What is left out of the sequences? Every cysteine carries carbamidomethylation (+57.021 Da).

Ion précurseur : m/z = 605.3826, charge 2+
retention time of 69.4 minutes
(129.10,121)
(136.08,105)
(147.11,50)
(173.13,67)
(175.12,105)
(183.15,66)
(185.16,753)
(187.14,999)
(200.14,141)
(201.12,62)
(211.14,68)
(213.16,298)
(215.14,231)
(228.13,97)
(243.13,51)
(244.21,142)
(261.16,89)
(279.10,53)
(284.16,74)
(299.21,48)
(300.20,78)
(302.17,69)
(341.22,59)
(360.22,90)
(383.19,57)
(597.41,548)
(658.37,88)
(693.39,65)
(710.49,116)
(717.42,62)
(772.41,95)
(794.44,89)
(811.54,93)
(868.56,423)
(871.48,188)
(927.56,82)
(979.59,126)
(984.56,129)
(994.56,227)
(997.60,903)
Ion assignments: 175.12 [y1 +R]; 597.41 [y5]; 299.21 [y5^2]; 710.49 [y6 +I]; 811.54 [y7 +T]; 868.56 [y8 +G]; 997.60 [y9 +E]; 213.16 [b2 +VI]; 979.59 [y9-H2O]; 185.16 [a2]; 183.15 [int IP-CO]; 187.14 [int TI-CO]; 211.14 [int IP]; 215.14 [int TI]; 243.13 [int IE]
Peptide: VIEGTIPLIVR
Posterior probability: 99%
Modifications: none
Mass error: +1.1 ppm
Share of listed intensity explained: 67%
Backbone bonds with an ion: 6 of 10
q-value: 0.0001
Protein: Autophagy protein 5 (EHI_022880, C4LUK1)
Position in protein: 18-28
Order not shown by the fragments: V1-I2, P7-V10
Apparently also in the isolation window: NLIVNPLLCR, 2+, precursor 606.35. Ions: 228.13 [b2]; 341.22 [b3]; 658.37 [y5]; 772.41 [y6]; 871.48 [y7]; 984.56 [y8]

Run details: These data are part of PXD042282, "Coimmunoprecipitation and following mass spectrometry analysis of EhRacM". Sample: Entamoeba histolytica HM-1:IMSS. Experimental condition: strain: HM-1:IMSS; material: trophozoites; genotype: HA-EhRacM overexpression; treatment: DSP crosslinking; medium: BIS medium; extract: anti-HA co-immunoprecipitation eluate. The peptides result from digestion with trypsin. Instrument of acquisition: Orbitrap Fusion Lumos.